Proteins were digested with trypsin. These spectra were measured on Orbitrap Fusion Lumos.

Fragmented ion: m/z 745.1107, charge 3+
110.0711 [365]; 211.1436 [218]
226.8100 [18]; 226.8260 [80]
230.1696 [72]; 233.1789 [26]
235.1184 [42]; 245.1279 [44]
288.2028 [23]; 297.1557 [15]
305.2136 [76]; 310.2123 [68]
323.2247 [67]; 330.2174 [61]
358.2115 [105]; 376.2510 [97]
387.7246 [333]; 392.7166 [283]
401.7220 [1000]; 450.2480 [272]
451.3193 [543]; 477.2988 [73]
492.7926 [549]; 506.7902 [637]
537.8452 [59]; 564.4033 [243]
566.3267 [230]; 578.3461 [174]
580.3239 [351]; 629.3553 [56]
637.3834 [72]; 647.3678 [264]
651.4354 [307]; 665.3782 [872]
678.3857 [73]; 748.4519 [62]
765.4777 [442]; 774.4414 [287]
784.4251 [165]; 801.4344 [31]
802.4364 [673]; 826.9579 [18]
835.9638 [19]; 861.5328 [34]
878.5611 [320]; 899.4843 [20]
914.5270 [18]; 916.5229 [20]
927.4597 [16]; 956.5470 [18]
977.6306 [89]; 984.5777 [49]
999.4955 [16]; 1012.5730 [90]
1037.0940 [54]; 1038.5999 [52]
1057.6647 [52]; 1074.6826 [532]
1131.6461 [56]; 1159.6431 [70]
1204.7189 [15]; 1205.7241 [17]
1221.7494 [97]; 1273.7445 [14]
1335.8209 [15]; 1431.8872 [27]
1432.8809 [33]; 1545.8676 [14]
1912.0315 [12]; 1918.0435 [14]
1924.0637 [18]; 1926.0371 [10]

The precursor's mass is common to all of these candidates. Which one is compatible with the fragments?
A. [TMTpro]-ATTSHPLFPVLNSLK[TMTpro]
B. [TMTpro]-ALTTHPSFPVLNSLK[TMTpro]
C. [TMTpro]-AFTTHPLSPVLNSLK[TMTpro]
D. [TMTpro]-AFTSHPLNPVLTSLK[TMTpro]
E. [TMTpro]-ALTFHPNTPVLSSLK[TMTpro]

Option A: [TMTpro]-ATTSHPLFPVLNSLK[TMTpro]. The matched b and y ions number 23 for A, 15 for B, 12 for C, 4 for D and 4 for E.

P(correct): 99%
Annotation:
mz,ion
451.3193,y1
564.4033,y2
651.4354,y3
765.4777,y4
878.5611,y5
977.6306,y6
1074.6826,y7
537.8452,y7^2+
1221.7494,y8
1431.8872,y10
376.2510,b1
477.2988,b2
578.3461,b3
665.3782,b4
802.4364,b5
401.7220,b5^2+
899.4843,b6
450.2480,b6^2+
1012.5730,b7
506.7902,b7^2+
1159.6431,b8
580.3239,b8^2+
678.3857,b10^2+
748.4519,y4-NH3
861.5328,y5-NH3
1057.6647,y7-NH3
1204.7189,y8-NH3
647.3678,b4-H2O
784.4251,b5-H2O
392.7166,b5-H2O^2+
826.9579,b13-NH3^2+
637.3834,a4
774.4414,a5
984.5777,a7
1131.6461,a8
211.1436,int PL
235.1184,int HP
245.1279,int FP
310.2123,int PVL
358.2115,int PLF
110.0711,immonium H
305.2136,tag ion
1205.7241,y8-NH3 isotope
1432.8809,y10 isotope